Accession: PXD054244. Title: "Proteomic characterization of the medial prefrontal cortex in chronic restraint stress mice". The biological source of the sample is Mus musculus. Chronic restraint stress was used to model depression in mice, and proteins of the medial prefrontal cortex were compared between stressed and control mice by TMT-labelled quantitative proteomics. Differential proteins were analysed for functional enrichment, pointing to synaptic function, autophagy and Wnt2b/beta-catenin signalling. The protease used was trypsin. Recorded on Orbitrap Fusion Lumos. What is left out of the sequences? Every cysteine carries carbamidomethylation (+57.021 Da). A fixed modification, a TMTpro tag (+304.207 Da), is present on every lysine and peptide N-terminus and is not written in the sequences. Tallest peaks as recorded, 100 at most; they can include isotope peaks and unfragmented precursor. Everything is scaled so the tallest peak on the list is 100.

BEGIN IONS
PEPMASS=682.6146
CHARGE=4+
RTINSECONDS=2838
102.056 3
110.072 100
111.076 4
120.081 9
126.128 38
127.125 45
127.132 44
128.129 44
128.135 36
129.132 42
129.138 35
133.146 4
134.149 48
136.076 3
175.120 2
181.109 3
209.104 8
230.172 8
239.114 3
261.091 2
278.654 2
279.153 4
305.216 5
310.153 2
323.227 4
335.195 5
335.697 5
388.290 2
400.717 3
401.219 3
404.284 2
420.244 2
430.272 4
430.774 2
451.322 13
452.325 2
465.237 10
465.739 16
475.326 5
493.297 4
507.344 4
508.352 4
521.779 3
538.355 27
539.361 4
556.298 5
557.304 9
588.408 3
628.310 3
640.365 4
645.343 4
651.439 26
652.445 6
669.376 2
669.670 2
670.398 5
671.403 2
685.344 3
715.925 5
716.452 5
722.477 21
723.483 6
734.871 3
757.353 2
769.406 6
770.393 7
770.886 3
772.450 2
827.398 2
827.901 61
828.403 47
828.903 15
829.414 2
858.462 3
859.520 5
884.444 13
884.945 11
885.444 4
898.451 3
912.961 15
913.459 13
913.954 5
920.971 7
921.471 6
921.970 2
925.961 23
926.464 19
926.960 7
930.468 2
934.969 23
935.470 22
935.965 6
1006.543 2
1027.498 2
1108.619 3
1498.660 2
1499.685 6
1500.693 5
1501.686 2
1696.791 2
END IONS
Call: STFEEEGREVADITHALSK
Probability correct: 90%
Modified residues: only the fixed ones; Mass error: -2.9 ppm; Bond coverage: 14 of 18; Protein: Rab3 GTPase-activating protein catalytic subunit (Rab3gap1, Q80UJ7); Protein's organism: Mus musculus; Measured neutral mass: 2726.429 Da; Residues whose order the peaks leave open: S1-T2, G7-V10
Fragment annotation:
451.322 → y1
538.355 → y2
651.439 → y3
722.477 → y4
430.272 → y5^2
493.297 → b2
640.365 → b3
769.406 → b4
898.451 → b5
1027.498 → b6
734.871 → b10^2
770.393 → b11^2
827.901 → b12^2
884.444 → b13^2
934.969 → b14^2
925.961 → b14-H2O^2
181.109 → int(HA-CO)
209.104 → int(HA)
239.114 → int(TH)
310.153 → int(THA)
102.056 → imm(E)
110.072 → imm(H)
120.081 → imm(F)
305.216 → cleaved tag
126.128 → tag reporter
127.125 → tag reporter
127.132 → tag reporter
128.129 → tag reporter
128.135 → tag reporter
129.132 → tag reporter
129.138 → tag reporter
133.146 → tag reporter
134.149 → tag reporter
111.076 → imm(H) isotope
430.774 → y5^2 isotope
452.325 → y1 isotope
539.361 → y2 isotope
652.445 → y3 isotope
723.483 → y4 isotope
828.403 → b12^2 isotope
828.903 → b12^2 2nd isotope
884.945 → b13^2 isotope
885.444 → b13^2 2nd isotope
926.464 → b14-H2O^2 isotope
926.960 → b14-H2O^2 2nd isotope
935.470 → b14^2 isotope
935.965 → b14^2 2nd isotope